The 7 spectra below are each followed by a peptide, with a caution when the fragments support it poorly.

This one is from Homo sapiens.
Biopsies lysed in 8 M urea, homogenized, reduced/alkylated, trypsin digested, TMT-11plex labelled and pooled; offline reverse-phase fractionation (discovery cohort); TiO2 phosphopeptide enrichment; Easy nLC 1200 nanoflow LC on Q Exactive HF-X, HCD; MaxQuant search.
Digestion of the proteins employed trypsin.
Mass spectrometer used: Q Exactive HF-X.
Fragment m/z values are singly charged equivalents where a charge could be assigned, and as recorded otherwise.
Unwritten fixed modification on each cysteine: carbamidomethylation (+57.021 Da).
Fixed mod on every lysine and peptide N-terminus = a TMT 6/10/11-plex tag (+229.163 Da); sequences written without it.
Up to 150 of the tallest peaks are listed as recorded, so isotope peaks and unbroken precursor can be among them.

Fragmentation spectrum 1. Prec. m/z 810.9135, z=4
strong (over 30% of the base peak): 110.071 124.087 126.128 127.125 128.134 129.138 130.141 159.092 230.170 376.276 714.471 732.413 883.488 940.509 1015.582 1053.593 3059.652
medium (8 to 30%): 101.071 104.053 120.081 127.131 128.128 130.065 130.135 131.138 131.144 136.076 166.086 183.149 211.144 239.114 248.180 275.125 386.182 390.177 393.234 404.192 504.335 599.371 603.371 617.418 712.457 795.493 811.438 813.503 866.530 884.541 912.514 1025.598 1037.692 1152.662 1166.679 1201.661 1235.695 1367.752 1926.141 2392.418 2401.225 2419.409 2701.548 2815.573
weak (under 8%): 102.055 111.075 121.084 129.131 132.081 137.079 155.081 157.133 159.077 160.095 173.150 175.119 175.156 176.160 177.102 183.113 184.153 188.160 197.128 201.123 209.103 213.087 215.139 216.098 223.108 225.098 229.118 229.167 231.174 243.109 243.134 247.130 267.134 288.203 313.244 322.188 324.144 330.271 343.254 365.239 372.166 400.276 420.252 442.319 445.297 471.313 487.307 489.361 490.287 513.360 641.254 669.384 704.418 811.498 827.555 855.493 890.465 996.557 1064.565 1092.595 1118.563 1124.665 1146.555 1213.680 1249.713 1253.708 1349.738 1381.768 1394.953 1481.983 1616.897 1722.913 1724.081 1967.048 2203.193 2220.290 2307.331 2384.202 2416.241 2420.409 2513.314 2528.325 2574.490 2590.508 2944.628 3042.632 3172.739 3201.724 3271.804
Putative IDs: {"YPIEHGIITNWDDMEKIWHHTF": 0.90}
Modifications: only the fixed ones
Molecular formula: C146[13C]8H220N34[15N]2O39S
Intensity explained: 46%
Peptide ends: one end was not made by the enzyme
Peak labels: 102.055 is imm. E; 104.053 is imm. M; 110.071 is imm. H; 111.075 is imm. H 13C; 120.081 is imm. F; 121.084 is imm. F 13C; 126.128 is reporter; 127.125 is reporter; 127.131 is reporter; 128.128 is reporter; 128.134 is reporter; 129.131 is reporter; 129.138 is reporter; 130.135 is reporter; 130.141 is reporter; 131.138 is reporter; 131.144 is reporter; 136.076 is imm. Y; 137.079 is imm. Y 13C; 159.092 is imm. W; 160.095 is imm. W 13C; 166.086 is y(1); 230.170 is whole tag; 231.174 is whole tag 13C; 267.134 is y(2); 365.239 is a(1); 386.182 is y(3)-H2O; 393.234 is b(1); 404.192 is y(3); 490.287 is b(2); 603.371 is b(3); 704.418 is a(4); 732.413 is b(4); 1124.665 is a(8); 1152.662 is b(8); 1235.695 is b(9)-H2O; 1253.708 is b(9); 1349.738 is b(10)-H2O; 1367.752 is b(10); 2384.202 is b(16)-NH3; 2401.225 is b(16)

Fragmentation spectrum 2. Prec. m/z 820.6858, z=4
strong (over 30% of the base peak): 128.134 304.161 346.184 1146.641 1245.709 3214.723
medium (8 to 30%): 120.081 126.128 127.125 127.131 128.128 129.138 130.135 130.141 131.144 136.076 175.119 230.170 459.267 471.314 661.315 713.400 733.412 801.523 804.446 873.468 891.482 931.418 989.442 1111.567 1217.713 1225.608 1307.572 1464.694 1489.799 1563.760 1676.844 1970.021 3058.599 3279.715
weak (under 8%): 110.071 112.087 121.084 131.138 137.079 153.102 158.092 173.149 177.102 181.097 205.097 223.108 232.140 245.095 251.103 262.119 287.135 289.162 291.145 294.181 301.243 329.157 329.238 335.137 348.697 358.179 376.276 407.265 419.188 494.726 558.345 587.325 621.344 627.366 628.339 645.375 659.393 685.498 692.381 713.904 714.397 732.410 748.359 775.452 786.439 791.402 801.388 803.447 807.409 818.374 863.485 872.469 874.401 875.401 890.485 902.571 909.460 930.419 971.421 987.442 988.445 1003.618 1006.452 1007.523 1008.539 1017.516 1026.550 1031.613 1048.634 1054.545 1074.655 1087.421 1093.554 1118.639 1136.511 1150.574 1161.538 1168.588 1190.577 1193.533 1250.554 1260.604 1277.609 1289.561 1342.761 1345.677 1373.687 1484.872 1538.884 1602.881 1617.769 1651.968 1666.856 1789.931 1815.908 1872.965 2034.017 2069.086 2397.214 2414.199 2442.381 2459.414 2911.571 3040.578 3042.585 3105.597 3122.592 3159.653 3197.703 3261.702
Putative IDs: {"VKDTEDVPM[+15.9949]ILVGNKCDLEDER as its M+1 isotope": 0.90, "VKDTEDVP[+15.9949]MILVGNKCDLEDER as its M+1 isotope": 0.10}
Modifications: oxidation on M9
Molecular formula: C131[13C]12H239N32[15N]3O47S2
Intensity explained: 45%
From protein: Ras-related protein Rap-1A (RAP1A, P62834)
Peak labels (first sequence): 112.087 is imm. R-NH3; 126.128 is reporter; 127.125 is reporter; 127.131 is reporter; 128.128 is reporter; 128.134 is reporter; 129.138 is reporter; 130.135 is reporter; 130.141 is reporter; 131.138 is reporter; 131.144 is reporter; 158.092 is y(1)-NH3; 175.119 is y(1); 230.170 is whole tag; 287.135 is y(2)-NH3; 301.243 is a(1); 304.161 is y(2); 329.238 is b(1); 358.179 is PM[+15.9949]I internal; 419.188 is y(3); 661.315 is y(5); 801.523 is b(3); 873.468 is b(17)³⁺; 902.571 is b(4); 1003.618 is a(5); 1017.516 is y(15)²⁺; 1031.613 is b(5); 1118.639 is a(6); 1146.641 is b(6); 1217.713 is a(7); 1245.709 is b(7); 1342.761 is b(8); 1464.694 is y(10); 1489.799 is b(9); 1538.884 is b(10)-CH4SO; 1563.760 is y(11); 1602.881 is b(10); 1651.968 is b(11)-CH4SO; 1676.844 is y(12); 1789.931 is y(13); 1872.965 is y(14)-CH4SO; 1970.021 is y(15)-CH4SO; 2034.017 is y(15); 2069.086 is y(16)-CH4SO; 2414.199 is y(19)-CH4SO; 2911.571 is b(20)-CH4SO

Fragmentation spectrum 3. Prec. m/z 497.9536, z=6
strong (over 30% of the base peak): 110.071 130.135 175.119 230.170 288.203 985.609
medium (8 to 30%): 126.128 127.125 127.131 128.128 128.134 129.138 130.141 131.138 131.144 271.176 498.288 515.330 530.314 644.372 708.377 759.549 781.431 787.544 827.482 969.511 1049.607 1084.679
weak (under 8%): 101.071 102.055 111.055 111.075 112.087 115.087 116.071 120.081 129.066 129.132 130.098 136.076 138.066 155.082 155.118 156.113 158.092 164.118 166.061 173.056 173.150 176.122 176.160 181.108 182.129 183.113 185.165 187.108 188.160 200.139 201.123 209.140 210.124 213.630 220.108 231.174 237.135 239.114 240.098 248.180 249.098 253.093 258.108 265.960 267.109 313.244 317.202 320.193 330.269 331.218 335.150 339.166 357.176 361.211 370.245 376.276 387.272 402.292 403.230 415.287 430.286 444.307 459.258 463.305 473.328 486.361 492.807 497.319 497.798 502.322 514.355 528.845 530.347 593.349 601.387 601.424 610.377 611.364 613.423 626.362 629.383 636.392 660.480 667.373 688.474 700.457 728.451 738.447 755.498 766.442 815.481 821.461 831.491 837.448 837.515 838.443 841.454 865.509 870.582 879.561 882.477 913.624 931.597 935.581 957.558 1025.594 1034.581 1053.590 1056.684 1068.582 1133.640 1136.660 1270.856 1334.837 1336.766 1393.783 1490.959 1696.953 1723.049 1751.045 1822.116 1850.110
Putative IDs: {"TKVM[+15.9949]DVHDGKVVSTHEQVLR as its M+1 isotope": 0.99}
Modifications: oxidation on M4
Molecular formula: C121[13C]12H224N33[15N]3O38S
Intensity explained: 77%
From protein: Keratin, type I cytoskeletal 14 (KRT14, P02533)
Peak labels: 101.071 is imm. Q; 102.055 is imm. E; 110.071 is imm. H; 111.075 is imm. H 13C; 112.087 is imm. R-NH3; 126.128 is reporter; 127.125 is reporter; 127.131 is reporter; 128.128 is reporter; 128.134 is reporter; 129.132 is reporter; 129.138 is reporter; 130.135 is reporter; 130.141 is reporter; 131.138 is reporter; 131.144 is reporter; 158.092 is y(1)-NH3; 173.056 is DG internal; 175.119 is y(1); 176.122 is y(1) 13C; 187.108 is VS internal; 209.140 is VH-CO internal; 230.170 is whole tag; 231.174 is whole tag 13C; 237.135 is VH internal; 239.114 is TH internal; 240.098 is EQ-H2O internal; 249.098 is HE-H2O internal; 253.093 is HD internal; 258.108 is EQ internal; 267.109 is HE internal; 271.176 is y(2)-NH3; 288.203 is y(2); 331.218 is b(1); 339.166 is EQV-H2O internal; 357.176 is EQV internal; 370.245 is y(3)-NH3; 387.272 is y(3); 415.287 is GK internal; 497.319 is y(4)-H2O; 514.355 is GKV internal; 515.330 is y(4); 530.314 is DGK internal; 613.423 is GKVV internal; 626.362 is y(5)-H2O; 629.383 is DGKV internal; 644.372 is y(5); 660.480 is a(2); 667.373 is HDGK internal; 688.474 is b(2); 759.549 is a(3); 781.431 is y(6); 787.544 is b(3); 870.582 is b(4)-CH4SO; 882.477 is y(7); 957.558 is b(11)²⁺; 969.511 is y(8); 985.609 is b(5)-CH4SO; 1049.607 is b(5); 1068.582 is y(9); 1084.679 is b(6)-CH4SO; 1336.766 is b(8)-CH4SO; 1393.783 is b(9)-CH4SO; 1696.953 is y(13); 1751.045 is b(10)-CH4SO; 1850.110 is b(11)-CH4SO

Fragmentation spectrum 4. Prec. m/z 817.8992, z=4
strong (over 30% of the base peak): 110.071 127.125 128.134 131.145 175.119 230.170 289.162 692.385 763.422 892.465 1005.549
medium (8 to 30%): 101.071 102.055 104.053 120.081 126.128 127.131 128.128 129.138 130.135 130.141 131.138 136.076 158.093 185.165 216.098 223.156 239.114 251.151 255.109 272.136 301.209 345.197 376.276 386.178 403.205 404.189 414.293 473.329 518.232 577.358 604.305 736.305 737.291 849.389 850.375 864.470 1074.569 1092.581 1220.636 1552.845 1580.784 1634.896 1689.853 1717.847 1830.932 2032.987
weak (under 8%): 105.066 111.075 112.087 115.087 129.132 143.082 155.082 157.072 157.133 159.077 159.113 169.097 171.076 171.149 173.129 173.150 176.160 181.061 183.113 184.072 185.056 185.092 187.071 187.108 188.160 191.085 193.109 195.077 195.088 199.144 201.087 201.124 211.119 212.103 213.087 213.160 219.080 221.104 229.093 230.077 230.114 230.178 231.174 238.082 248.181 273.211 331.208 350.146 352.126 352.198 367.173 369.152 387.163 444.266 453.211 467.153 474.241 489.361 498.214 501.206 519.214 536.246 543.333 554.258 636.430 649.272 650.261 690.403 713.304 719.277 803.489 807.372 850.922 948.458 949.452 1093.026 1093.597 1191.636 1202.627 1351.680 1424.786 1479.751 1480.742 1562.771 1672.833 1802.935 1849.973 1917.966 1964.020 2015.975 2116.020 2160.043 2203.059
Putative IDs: {"ALYDAELSQMQTHISDTSVVLSMDN[+0.9840]NR": 0.75, "ALYDAELSQMQTHISDTSVVLSMDNNR as its M+1 isotope": 0.20}
Peak labels (first sequence): 101.071 is imm. Q; 102.055 is imm. E; 104.053 is imm. M; 110.071 is imm. H; 111.075 is imm. H 13C; 112.087 is imm. R-NH3; 126.128 is reporter; 127.125 is reporter; 127.131 is reporter; 128.128 is reporter; 128.134 is reporter; 129.132 is reporter; 129.138 is reporter; 130.135 is reporter; 130.141 is reporter; 131.138 is reporter; 131.145 is reporter; 136.076 is imm. Y; 158.093 is y(1)-NH3; 159.077 is DA-CO internal; 159.113 is SV-CO internal; 169.097 is SV-H2O internal; 171.149 is VV-CO internal; 173.129 is LS-CO internal; 175.119 is y(1); 183.113 is LS-H2O internal; 185.165 is VL-CO internal; 187.071 is DA internal; 187.108 is SV internal; 191.085 is SM-CO internal; 199.144 is VV internal; 201.087 is AE internal; 201.124 is LS internal; 211.119 is TH-CO internal; 212.103 is QT-H2O internal; 213.160 is VL internal; 216.098 is SQ internal; 219.080 is SM internal; 221.104 is TH-H2O internal; 223.156 is HI-CO internal; 230.077 is N[+0.9840]N internal; 230.114 is QT internal; 230.170 is whole tag; 231.174 is whole tag 13C; 239.114 is TH internal; 251.151 is HI internal; 272.136 is y(2)-NH3; 273.211 is a(1); 289.162 is y(2); 301.209 is b(1); 352.198 is THI internal; 367.173 is QTH internal; 369.152 is y(6)²⁺; 386.178 is y(3)-H2O; 387.163 is y(3)-NH3; 404.189 is y(3); 414.293 is b(2); 453.211 is HISD internal; 498.214 is MQTH internal; 501.206 is y(4)-H2O; 519.214 is y(4); 577.358 is b(3); 650.261 is y(5); 692.385 is b(4); 719.277 is y(6)-H2O; 737.291 is y(6); 763.422 is b(5); 850.375 is y(7); 850.922 is b(13)-NH3²⁺; 864.470 is a(6); 892.465 is b(6); 949.452 is y(8); 1005.549 is b(7); 1074.569 is b(8)-H2O; 1092.581 is b(8); 1202.627 is b(9)-H2O; 1220.636 is b(9); 1351.680 is b(10); 1479.751 is b(11); 1480.742 is b(11) 13C; 1562.771 is b(12)-H2O; 1580.784 is b(12); 1689.853 is a(13); 1717.847 is b(13); 1802.935 is a(14); 1830.932 is b(14); 1917.966 is b(15); 2015.975 is b(16)-NH3; 2032.987 is b(16); 2116.020 is b(17)-H2O; 2203.059 is b(18)-H2O

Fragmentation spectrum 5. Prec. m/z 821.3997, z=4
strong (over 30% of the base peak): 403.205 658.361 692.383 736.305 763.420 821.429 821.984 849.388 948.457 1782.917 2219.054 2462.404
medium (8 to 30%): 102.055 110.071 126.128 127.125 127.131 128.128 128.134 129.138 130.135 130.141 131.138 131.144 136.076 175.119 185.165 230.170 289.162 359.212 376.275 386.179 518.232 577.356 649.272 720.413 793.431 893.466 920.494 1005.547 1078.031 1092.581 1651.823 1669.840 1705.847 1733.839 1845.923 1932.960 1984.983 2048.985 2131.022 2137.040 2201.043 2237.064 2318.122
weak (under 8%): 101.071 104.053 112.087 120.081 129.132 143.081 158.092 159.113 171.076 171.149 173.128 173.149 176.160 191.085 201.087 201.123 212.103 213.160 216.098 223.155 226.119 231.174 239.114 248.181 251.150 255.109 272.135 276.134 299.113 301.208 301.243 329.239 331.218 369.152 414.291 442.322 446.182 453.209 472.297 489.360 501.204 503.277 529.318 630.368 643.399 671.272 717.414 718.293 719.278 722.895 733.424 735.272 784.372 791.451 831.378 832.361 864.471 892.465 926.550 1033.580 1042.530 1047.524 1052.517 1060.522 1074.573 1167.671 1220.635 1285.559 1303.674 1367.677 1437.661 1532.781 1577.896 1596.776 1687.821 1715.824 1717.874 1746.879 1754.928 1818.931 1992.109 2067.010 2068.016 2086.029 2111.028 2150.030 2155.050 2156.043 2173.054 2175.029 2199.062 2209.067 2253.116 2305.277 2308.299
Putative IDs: {"VLYDAELSQMQ[+0.9840]THVSDTSVVLSMDNNR": 0.50, "VLYDAELSQ[+0.9840]MQTHVSDTSVVLSMDNNR": 0.40}
From protein: Keratin, type II cytoskeletal 4 (KRT4, P19013)
Peak labels (first sequence): 101.071 is imm. Q; 102.055 is imm. E; 104.053 is imm. M; 110.071 is imm. H; 112.087 is imm. R-NH3; 126.128 is reporter; 127.125 is reporter; 127.131 is reporter; 128.128 is reporter; 128.134 is reporter; 129.132 is reporter; 129.138 is reporter; 130.135 is reporter; 130.141 is reporter; 131.138 is reporter; 131.144 is reporter; 136.076 is imm. Y; 158.092 is y(1)-NH3; 173.128 is LS-CO internal; 175.119 is y(1); 185.165 is VL-CO internal; 201.087 is AE internal; 201.123 is LS internal; 213.160 is VL internal; 216.098 is SQ internal; 230.170 is whole tag; 231.174 is whole tag 13C; 239.114 is TH internal; 272.135 is y(2)-NH3; 289.162 is y(2); 301.243 is a(1); 329.239 is b(1); 386.179 is y(3)-NH3; 403.205 is y(3); 442.322 is b(2); 501.204 is y(4)-NH3; 518.232 is y(4); 649.272 is y(5); 718.293 is y(6)-H2O; 719.278 is y(6)-NH3; 720.413 is b(4); 736.305 is y(6); 791.451 is b(5); 831.378 is y(22)³⁺; 832.361 is y(7)-NH3; 849.388 is y(7); 920.494 is b(6); 948.457 is y(8); 1033.580 is b(7); 1047.524 is y(9); 1437.661 is y(13); 1845.923 is b(14); 1932.960 is b(15); 2131.022 is b(17)-H2O; 2219.054 is b(18)-NH3; 2318.122 is b(19)-NH3

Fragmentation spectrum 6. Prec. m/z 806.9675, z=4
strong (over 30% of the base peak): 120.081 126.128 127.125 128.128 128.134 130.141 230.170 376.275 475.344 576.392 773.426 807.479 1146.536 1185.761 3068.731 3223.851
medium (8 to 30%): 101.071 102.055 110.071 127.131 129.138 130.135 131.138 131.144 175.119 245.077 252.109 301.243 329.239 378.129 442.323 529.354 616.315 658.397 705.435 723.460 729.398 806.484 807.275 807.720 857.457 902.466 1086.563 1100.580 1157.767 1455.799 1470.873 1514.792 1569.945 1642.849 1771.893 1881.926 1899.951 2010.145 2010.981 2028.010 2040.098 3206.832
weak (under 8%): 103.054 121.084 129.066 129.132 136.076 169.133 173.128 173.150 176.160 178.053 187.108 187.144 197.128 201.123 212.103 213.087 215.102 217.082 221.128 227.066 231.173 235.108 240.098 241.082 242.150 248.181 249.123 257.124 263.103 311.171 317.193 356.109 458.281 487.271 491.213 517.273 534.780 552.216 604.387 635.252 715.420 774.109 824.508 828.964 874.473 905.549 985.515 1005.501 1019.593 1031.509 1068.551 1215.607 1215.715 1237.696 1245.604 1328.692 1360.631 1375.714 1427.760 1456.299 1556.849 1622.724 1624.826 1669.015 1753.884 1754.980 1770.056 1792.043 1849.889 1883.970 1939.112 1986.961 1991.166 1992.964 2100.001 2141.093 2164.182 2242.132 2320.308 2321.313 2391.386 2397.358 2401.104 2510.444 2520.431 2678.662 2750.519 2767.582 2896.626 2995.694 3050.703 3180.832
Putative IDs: unidentified

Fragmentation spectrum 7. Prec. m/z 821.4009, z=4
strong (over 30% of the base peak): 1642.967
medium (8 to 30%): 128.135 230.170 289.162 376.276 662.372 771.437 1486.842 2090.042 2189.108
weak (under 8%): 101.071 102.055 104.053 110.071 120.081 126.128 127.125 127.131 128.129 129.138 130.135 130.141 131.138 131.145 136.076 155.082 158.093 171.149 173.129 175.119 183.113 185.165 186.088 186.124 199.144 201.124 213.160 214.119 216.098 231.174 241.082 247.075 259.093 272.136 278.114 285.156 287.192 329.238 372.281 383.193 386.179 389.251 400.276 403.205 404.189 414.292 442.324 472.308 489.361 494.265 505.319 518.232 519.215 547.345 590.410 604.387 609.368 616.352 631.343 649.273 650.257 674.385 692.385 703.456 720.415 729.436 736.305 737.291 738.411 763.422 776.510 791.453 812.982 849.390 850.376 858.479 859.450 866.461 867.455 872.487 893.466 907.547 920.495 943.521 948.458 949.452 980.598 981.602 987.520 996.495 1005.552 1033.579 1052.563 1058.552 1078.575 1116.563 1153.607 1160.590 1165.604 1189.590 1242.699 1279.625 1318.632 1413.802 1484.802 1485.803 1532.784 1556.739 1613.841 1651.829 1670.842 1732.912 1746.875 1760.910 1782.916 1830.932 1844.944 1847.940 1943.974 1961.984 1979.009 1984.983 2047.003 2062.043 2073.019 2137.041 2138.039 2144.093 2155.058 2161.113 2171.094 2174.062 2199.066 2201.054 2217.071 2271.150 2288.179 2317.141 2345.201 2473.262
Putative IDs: {"VLYDAELSQMQTHVSDTSVVLSMDN[+0.9840]NR": 0.98}
Modifications: deamidation on N25
Molecular formula: C135[13C]4H225N36[15N]O50S2
Intensity explained: 29%
From protein: Keratin, type II cytoskeletal 4 (KRT4, P19013)
Peak labels: 101.071 is imm. Q; 102.055 is imm. E; 104.053 is imm. M; 110.071 is imm. H; 126.128 is reporter; 127.125 is reporter; 127.131 is reporter; 128.129 is reporter; 128.135 is reporter; 129.138 is reporter; 130.135 is reporter; 130.141 is reporter; 131.138 is reporter; 131.145 is reporter; 136.076 is imm. Y; 158.093 is y(1)-NH3; 175.119 is y(1); 230.170 is whole tag; 231.174 is whole tag 13C; 272.136 is y(2)-NH3; 289.162 is y(2); 329.238 is b(1); 386.179 is y(3)-H2O; 404.189 is y(3); 442.324 is b(2); 519.215 is y(4); 650.257 is y(5); 720.415 is b(4); 737.291 is y(6); 791.453 is b(5); 850.376 is y(7); 920.495 is b(6); 1033.579 is b(7); 1844.944 is b(14); 2047.003 is b(16); 2217.071 is b(18)-H2O; 2317.141 is b(19)-NH3